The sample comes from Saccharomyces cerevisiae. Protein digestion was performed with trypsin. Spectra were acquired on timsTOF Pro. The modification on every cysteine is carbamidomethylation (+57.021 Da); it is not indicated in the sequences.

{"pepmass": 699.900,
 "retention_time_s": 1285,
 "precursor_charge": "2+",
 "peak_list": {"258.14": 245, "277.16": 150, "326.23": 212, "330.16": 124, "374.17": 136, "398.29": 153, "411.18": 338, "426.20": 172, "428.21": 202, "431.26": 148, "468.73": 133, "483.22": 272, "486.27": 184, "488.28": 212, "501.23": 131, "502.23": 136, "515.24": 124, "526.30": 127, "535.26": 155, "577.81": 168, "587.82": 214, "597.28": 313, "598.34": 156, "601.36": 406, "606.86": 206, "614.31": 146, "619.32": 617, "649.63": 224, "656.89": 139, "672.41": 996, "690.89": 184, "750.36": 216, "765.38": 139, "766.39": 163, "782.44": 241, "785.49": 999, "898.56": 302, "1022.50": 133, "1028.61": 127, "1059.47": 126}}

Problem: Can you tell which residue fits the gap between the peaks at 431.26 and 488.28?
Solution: That is a gap of 57.02, so it matches glycine (G) (residue mass 57.02).

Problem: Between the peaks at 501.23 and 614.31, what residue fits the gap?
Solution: The spacing comes out at 113.08. That corresponds to leucine or isoleucine (L/I), residue mass 113.08.

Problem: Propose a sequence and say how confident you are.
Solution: SVANELLALGNVAK
Probability correct: 0.99
Runners-up: none in contention

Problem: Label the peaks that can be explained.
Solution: 258.14 b3, 431.26 y4, 483.22 b5-H2O, 488.28 y5, 501.23 b5, 597.28 b6-NH3, 598.34 y12-NH3²⁺, 601.36 y6, 606.86 y12²⁺, 614.31 b6, 672.41 y7, 690.89 parent-H2O²⁺, 785.49 y8, 898.56 y9